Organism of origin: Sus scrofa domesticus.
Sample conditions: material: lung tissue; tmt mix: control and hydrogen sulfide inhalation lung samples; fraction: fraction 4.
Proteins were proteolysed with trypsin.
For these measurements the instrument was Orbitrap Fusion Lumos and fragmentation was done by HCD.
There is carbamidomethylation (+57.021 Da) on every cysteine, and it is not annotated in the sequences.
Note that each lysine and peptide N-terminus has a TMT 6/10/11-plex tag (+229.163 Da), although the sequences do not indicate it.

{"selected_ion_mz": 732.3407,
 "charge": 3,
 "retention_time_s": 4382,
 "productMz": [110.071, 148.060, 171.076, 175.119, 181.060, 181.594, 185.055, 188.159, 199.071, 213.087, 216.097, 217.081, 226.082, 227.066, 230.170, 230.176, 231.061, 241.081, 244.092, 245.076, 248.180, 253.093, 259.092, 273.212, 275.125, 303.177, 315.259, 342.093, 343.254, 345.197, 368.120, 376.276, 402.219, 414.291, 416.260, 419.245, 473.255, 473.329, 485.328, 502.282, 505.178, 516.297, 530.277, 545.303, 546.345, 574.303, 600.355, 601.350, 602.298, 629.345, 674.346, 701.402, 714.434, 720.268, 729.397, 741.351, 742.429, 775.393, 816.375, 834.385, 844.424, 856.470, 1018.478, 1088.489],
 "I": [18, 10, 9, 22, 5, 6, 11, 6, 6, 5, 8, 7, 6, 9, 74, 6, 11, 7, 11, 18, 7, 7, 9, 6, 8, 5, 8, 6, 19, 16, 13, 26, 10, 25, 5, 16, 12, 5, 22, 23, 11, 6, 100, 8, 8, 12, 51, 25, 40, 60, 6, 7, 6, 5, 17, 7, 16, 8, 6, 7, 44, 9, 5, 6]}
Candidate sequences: {"DQEMTSQQDQTEELQR": "near certain"}
Explained intensity: 23%
Cleavages seen: 11 of 15
Precursor neutral mass: 2194.000 Da
Ion assignments:
175.12,y1
303.18,y2
416.26,y3
545.30,y4
674.35,y5
775.39,y6
1018.48,y8
345.20,b1
473.26,b2
602.30,b3
834.39,b5
816.38,b5-H2O
574.30,a3
230.17,tag ion